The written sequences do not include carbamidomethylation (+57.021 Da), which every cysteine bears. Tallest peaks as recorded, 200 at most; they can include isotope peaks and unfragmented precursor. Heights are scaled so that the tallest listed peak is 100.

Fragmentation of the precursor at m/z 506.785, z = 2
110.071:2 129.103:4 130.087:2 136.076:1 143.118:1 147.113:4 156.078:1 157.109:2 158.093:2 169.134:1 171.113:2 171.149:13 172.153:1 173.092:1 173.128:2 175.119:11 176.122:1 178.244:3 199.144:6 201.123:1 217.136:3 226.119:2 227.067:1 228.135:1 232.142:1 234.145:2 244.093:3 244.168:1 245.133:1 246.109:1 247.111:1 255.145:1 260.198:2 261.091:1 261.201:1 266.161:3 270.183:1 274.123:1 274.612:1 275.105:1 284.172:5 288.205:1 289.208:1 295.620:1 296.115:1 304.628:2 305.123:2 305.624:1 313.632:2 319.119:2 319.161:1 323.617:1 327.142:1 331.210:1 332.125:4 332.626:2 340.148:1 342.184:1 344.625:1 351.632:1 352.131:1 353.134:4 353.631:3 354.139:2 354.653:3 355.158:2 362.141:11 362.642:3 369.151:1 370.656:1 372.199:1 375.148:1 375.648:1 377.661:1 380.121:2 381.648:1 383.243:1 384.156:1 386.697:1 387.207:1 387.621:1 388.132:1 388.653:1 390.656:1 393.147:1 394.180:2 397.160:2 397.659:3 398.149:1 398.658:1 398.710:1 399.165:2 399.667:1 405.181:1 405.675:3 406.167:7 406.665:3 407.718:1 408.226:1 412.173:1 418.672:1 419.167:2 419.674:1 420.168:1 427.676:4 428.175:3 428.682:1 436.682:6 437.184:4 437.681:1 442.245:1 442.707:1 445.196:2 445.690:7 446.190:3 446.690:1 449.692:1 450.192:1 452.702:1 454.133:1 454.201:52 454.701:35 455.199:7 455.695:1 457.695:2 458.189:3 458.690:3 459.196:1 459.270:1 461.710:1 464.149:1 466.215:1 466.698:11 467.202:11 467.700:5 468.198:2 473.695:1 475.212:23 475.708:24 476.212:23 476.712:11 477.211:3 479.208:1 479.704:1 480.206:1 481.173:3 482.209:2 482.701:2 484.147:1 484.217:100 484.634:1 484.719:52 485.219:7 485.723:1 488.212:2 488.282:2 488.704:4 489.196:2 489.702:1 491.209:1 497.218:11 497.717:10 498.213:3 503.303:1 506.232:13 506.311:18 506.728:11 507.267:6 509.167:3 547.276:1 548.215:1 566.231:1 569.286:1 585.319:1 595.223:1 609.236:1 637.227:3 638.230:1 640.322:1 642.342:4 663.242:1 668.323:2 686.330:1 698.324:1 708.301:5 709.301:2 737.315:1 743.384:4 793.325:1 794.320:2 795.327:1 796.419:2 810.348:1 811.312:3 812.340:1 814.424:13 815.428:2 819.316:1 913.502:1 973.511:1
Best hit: VVATGMAVHK
Match probability: 0.90
Other contenders: none
Formula: C44H77N13O12S | Calculated monoisotopic mass: 1011.5535 Da | Cleavages seen: 8 of 9
Peak labels:
imm. H 110.07
y1-H2O 129.10
y1-NH3 130.09
y1 147.11
a2 171.15
a2 M+1 172.15
b2 199.14
y2-H2O 266.16
b3 270.18
y2 284.17
y7++ 372.20
y3 383.24
y8-H2O++ 398.71
y8++ 407.72
y5 585.32
y6 642.34
y7 743.38
y8-H2O 796.42
y8 814.42
y8 M+1 815.43
y9 913.50

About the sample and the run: Species: Moorella thermoacetica ATCC 39073. Sample details: strain: ATCC 39073. Digestion: trypsin. Instrument: Orbitrap Fusion Lumos, HCD.